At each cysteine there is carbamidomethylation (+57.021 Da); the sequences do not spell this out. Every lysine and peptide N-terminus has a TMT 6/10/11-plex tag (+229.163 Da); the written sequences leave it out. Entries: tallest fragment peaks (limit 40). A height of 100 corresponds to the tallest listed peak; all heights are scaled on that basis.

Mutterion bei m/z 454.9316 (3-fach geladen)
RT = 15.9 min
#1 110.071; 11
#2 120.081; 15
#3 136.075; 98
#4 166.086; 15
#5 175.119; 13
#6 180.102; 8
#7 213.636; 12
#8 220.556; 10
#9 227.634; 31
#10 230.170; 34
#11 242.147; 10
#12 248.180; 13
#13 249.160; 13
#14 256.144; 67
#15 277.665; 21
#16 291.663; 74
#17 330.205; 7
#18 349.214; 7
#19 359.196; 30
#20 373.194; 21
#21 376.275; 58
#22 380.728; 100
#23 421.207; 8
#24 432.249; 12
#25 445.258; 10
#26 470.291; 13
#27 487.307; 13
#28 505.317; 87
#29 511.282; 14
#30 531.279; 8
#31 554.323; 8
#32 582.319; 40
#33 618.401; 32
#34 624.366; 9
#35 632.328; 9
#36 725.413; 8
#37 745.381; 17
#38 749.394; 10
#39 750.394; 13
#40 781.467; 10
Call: SHGAYIEK
Match confidence: high, 99%
Elemental formula: C56[13C]8H101N13[15N]2O17; Matched intensity: 62%; Bonds covered: 6 of 7; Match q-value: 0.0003; Observed mass: 1361.773 Da
Matched peaks:
#1 110.071; 11 H immonium
#2 120.081; 15 none
#3 136.075; 98 Y immonium
#4 166.086; 15 none
#5 175.119; 13 none
#6 180.102; 8 none
#7 213.636; 12 none
#8 220.556; 10 none
#9 227.634; 31 b2++
#10 230.170; 34 cleaved tag
#11 242.147; 10 none
#12 248.180; 13 none
#13 249.160; 13 none
#14 256.144; 67 b3++
#15 277.665; 21 none
#16 291.663; 74 b4++
#17 330.205; 7 none
#18 349.214; 7 none
#19 359.196; 30 none
#20 373.194; 21 b5++
#21 376.275; 58 y1
#22 380.728; 100 none
#23 421.207; 8 none
#24 432.249; 12 none
#25 445.258; 10 none
#26 470.291; 13 none
#27 487.307; 13 y2-H2O
#28 505.317; 87 y2
#29 511.282; 14 b3
#30 531.279; 8 none
#31 554.323; 8 a4
#32 582.319; 40 b4
#33 618.401; 32 y3
#34 624.366; 9 none
#35 632.328; 9 none
#36 725.413; 8 none
#37 745.381; 17 b5
#38 749.394; 10 none
#39 750.394; 13 none
#40 781.467; 10 y4

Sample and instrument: Material from Oceanidesulfovibrio marinus was analysed. Conditions of this sample: run type: fraction series; strain: CS1; material: cells. Enzyme used for proteolysis: trypsin. How were the spectra acquired? On Q Exactive Plus, using HCD.